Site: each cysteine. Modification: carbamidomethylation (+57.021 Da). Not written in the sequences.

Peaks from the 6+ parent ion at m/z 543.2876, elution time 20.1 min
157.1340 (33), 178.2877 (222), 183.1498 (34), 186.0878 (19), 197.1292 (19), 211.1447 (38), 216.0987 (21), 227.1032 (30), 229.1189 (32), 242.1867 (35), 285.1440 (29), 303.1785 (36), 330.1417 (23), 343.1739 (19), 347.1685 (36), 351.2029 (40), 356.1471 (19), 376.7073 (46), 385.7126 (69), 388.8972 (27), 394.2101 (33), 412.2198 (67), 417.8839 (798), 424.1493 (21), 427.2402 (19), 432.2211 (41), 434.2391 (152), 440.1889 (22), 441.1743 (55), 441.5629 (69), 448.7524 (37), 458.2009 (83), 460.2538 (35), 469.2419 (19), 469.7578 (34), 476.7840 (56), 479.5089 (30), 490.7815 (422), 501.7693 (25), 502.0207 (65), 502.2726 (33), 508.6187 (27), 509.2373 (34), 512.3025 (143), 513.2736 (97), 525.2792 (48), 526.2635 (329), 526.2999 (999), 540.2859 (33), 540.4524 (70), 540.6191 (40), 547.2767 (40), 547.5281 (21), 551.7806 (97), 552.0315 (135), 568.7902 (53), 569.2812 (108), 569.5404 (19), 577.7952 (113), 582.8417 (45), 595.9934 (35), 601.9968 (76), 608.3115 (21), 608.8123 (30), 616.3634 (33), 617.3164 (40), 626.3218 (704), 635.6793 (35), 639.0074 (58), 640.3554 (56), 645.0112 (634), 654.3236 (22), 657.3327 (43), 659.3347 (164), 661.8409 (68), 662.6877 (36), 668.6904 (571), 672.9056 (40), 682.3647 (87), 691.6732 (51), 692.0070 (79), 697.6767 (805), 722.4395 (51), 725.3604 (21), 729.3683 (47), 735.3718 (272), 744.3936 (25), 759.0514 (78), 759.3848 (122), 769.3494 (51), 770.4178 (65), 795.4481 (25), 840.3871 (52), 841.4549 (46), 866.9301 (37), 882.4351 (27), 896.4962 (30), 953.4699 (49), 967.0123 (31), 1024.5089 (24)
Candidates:
#1 RADEGKLPLALDSRPPSEAPEETLLHEQR: firm, 99%
Mods: none
Chemical formula: C139H228N42O48
Precursor mass error: +3.9 ppm
From protein: Probable pyruvate-flavodoxin oxidoreductase (ydbK, P52647)
Residues: 1103-1131
Measured neutral mass: 3253.682 Da
Order not fixed by the main ion series: R1-D3, E4-K6, S13-R14, P15-S17, Q28-R29
Identified fragments: 183.1498 is int LP-CO, 211.1447 is int LP, 227.1032 is int PE, 229.1189 is int LD, 242.1867 is int KL, 285.1440 is y4++, 303.1785 is y2+, 343.1739 is b3+, 351.2029 is b10+++, 356.1471 is int PEE, 376.7073 is b7-H2O++, 385.7126 is b7++, 388.8972 is b11+++, 417.8839 is y10+++, 427.2402 is b12+++, 432.2211 is y3+, 434.2391 is b8++, 441.5629 is y11+++, 448.7524 is y7++, 490.7815 is b9++, 513.2736 is y8++, 526.2999 is b10++, 540.2859 is parent-H2O^6, 540.4524 is parent-NH3^6, 540.6191 is parent-NH3^6 M+1, 568.7902 is y9-H2O++, 569.2812 is y4+, 577.7952 is y9++, 582.8417 is b11++, 601.9968 is b17+++, 617.3164 is y10-H2O++, 626.3218 is y10++, 640.3554 is b12++, 645.0112 is b18+++, 657.3327 is b6+, 659.3347 is y17+++, 661.8409 is y11++, 668.6904 is b19+++, 682.3647 is y5+, 697.6767 is y18+++, 735.3718 is y19+++, 759.0514 is y20+++, 759.3848 is y20+++ M+1, 770.4178 is b7+, 795.4481 is y6+, 866.9301 is y15++, 896.4962 is y7+, 967.0123 is b18++

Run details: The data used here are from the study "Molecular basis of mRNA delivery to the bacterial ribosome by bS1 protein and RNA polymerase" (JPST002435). This one is from Escherichia coli. Experimental condition: fraction: peptide SEC fraction 6. Digestion was done with trypsin. The instrument in this experiment was Orbitrap Fusion Lumos; ions were fragmented by HCD.